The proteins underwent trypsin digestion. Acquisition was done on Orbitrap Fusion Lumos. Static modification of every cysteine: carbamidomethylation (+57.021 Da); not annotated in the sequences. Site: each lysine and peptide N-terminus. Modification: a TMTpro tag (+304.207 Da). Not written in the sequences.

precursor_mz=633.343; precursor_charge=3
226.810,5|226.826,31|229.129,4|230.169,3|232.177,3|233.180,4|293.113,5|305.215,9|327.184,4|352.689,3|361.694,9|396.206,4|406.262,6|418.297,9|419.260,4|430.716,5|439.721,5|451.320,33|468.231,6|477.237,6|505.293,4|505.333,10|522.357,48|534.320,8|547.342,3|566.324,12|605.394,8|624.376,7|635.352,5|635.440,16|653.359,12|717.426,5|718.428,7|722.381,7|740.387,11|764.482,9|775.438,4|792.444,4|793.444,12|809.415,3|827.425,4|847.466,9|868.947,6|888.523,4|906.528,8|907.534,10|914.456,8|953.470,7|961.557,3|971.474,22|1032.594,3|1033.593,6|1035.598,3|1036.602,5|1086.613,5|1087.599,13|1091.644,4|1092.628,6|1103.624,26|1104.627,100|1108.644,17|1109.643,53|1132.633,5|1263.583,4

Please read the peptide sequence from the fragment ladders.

The neutral mass of the precursor (m/z 633.343, 3+) is 1897.007 Da.

The y series goes from the C-terminus, and its starting value is water plus a proton (19.018):
y1 451.320: +432.302 = K(+304.21)
y2 522.357: +71.037 = A
y3 635.440: +113.083 = L/I
y4 764.482: +129.042 = E
End of the y ladder to MH+: 1133.53 = a gap (residues unknown)

The b series is read from the N-terminus and starts from a proton (1.007):
b(n) 419.260: +418.253 = maybe N, or G + G, after taking off the terminal +304.21
b(n) 566.324: +147.064 = F
b(n) 653.359: +87.035 = S
b(n) 740.387: +87.028 = S
b(n) 827.425: +87.038 = S
b(n) 914.456: +87.031 = S
b(n) 971.474: +57.018 = G
b(n) 1263.583: +292.109 = a gap, perhaps E + Y
MH+ minus water minus the last b ion: 616.42 = a gap (residues unknown)

From b 971.474, y 764.482 and the neutral mass: 163.07 = Y

Sequence with mass gaps: <gap 418.253>FSSSSGYELAK. L = Leu or Ile.

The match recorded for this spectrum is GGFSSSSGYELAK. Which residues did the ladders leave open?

[TMTpro]-GG weighs 418.250, for the gap of 418.253.
The whole peptide comes to 1897.008 Da, against 1897.007 measured.

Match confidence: 99%
Fragment assignments:
522.357,y2
451.320,y1
971.474,b8
635.440,y3
653.359,b4
566.324,b3
740.387,b5
505.333,y2-NH3
764.482,y4
305.215,whole tag
914.456,b7
722.381,b5-H2O
953.470,b8-H2O
477.237,YELA internal
635.352,b4-H2O
1263.583,b10
419.260,b2
827.425,b6
809.415,b6-H2O